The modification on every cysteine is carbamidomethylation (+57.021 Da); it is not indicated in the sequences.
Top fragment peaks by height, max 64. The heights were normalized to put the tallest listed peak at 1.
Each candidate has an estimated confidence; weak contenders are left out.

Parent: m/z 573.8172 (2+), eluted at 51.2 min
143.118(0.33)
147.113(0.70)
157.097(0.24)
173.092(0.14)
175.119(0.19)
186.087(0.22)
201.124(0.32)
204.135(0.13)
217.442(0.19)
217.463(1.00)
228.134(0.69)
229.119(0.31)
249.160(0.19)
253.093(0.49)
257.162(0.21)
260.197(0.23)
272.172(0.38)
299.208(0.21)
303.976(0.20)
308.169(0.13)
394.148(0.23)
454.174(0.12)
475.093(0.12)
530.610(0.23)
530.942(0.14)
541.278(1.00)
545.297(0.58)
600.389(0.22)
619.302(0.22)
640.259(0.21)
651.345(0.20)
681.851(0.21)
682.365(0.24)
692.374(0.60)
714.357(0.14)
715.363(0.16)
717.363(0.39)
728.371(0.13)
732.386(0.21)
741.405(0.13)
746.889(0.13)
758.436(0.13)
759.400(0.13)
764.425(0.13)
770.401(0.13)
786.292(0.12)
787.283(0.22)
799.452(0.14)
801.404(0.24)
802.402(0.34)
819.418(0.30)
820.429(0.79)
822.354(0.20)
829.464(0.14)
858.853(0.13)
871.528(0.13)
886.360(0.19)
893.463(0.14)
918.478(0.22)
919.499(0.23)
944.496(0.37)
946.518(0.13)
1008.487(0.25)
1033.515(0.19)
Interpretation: VGAVQFSSVPR
Posterior probability: 0.99
Molecular formula: C51H83N15O15; Calculated mass: 1145.6193 Da; Mass error: +0.5 ppm; Explained intensity: 18%; Protein: von Willebrand factor A domain-containing protein 2 (VWA2, A0AAA9SUQ2); Neutral mass: 1145.620 Da; Stretches of unproven order: V1-G2, F6-V9
Peak annotations: 175.119 [y1], 272.172 [y2], 692.374 [y6], 820.429 [y7], 919.499 [y8], 157.097 [b2], 228.134 [b3]

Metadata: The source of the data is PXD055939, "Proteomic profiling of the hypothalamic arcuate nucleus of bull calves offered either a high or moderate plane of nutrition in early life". Derived from Bos taurus. Recorded for this sample: material: hypothalamic arcuate nucleus. Protease for the digest: trypsin. Fragmentation by HCD; spectra measured on Q Exactive HF.